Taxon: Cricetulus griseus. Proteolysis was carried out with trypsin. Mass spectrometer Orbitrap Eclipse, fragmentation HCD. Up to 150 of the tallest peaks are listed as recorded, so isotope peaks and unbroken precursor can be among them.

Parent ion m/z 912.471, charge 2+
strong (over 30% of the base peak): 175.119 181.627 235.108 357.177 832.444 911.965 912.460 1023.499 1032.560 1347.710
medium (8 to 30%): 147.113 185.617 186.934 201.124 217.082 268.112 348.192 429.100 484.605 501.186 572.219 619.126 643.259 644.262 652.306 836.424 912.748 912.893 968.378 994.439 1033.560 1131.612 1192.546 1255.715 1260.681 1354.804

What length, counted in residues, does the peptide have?
A total of 16 residues.

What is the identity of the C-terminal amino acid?
Lysine (K)

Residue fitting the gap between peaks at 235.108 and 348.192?
Measured gap 113.084 versus residue mass 113.084: a match to leucine or isoleucine (L/I).

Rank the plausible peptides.
AYLESEVTVSEELVQK
Confidence: confident
Next best: none close

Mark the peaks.
147.11,y_1+
832.44,y_7+
1032.56,y_9+
1131.61,y_10+
1260.68,y_11+
1347.71,y_12+
235.11,b_2+
348.19,b_3+
1033.56,y_9+ 13C

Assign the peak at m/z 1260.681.
The m/z 1260.681 peak is y_11+, meaning the last 11 residues (EVTVSEELVQK), charge 1+.

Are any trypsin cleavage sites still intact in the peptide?
None.